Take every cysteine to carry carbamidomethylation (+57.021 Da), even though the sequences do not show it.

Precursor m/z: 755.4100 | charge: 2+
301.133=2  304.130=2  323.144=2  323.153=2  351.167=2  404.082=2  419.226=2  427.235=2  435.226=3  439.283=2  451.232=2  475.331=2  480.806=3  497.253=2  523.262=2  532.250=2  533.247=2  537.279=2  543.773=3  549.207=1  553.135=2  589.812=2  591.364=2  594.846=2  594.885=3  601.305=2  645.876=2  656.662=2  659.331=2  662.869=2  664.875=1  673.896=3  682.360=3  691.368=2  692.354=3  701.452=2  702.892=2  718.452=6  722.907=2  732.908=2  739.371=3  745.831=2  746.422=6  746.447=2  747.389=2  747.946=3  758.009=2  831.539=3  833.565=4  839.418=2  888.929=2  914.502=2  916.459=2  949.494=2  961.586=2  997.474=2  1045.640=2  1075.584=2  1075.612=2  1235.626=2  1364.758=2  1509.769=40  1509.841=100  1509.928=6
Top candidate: YGTIDELKDTVKK
Confidence: 90%
Mass error: -2.1 ppm | Matched intensity: 13% | Bond coverage: 8 of 12 | Neutral mass: 1508.805 Da | Residues the ladder does not order: G2-T3, D5-E6, K8-D9, T10-V11
Matched peaks: b3-H2O at 304.130 | b4 at 435.226 | y4 at 475.331 | b5-H2O at 532.250 | y10^2 at 594.846 | y12-H2O^2 at 664.875 | y12^2 at 673.896 | b12^2 at 682.360 | y6 at 718.452 | prec-H2O^2 at 746.422 | y7 at 831.539 | y9 at 1075.612 | b11 at 1235.626

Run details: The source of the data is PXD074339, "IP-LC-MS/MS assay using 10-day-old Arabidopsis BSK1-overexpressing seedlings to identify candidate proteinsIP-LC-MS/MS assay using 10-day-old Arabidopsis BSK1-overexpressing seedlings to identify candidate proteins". The sample was prepared from Arabidopsis thaliana. Sample details: material: seedlings; time: 10 days; extract: anti-GFP immunoprecipitation. Protease: trypsin. Instrument and fragmentation method: timsTOF Pro, CID.